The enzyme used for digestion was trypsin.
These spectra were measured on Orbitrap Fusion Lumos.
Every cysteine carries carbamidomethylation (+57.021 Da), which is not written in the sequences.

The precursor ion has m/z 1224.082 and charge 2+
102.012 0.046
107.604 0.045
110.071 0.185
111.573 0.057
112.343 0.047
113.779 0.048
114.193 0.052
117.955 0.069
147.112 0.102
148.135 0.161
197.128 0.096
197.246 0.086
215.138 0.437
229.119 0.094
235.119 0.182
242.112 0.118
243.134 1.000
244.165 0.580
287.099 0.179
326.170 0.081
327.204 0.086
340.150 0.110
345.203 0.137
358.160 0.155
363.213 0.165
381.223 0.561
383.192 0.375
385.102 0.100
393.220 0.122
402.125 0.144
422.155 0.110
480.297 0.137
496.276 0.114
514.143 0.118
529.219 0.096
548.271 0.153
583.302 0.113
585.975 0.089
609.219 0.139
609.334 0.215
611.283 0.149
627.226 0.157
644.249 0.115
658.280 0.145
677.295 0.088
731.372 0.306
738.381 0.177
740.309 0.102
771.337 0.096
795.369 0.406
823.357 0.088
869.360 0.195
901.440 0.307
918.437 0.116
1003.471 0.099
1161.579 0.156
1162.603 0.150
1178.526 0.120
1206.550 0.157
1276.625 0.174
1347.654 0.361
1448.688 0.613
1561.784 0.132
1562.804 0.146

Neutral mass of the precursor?
2446.149 Da; that is (m/z − 1.00728) times 2.

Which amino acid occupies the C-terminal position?
Lysine, K.

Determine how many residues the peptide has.
Residues: 21.

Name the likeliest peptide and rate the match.
IEIDNGDELTADFLYEEVHPK
Chance of being right: 98%
Alternatives: none in contention

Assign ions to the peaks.
y1 +K at 147.112 | y2 +P at 244.165 | y3 +H at 381.223 | y4 +V at 480.297 | y5 +E at 609.334 | y6 +E at 738.381 | y7 +Y at 901.440 | y9 +FL at 1161.579 | y10 +D at 1276.625 | y11 +A at 1347.654 | y12 +T at 1448.688 | y13 +L at 1561.784 | b2 +IE at 243.134 | y3-H2O at 363.213 | b7-NH3 at 740.309 | a2 at 215.138 | int(ID) at 229.119 | int(HP) at 235.119 | int(DNG) at 287.099 | int(EID-H2O) at 340.150 | int(EID) at 358.160 | int(DNGD) at 402.125 | int(YEE) at 422.155 | imm H at 110.071

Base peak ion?
The ion b2 gives the peak at m/z 243.134; it corresponds to the first 2 residues (IE), charge 1+.

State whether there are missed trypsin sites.
Count: 0.

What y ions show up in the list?
y1, y2, y3, y4, y5, y6, y7, y9, y10, y11, y12 and y13.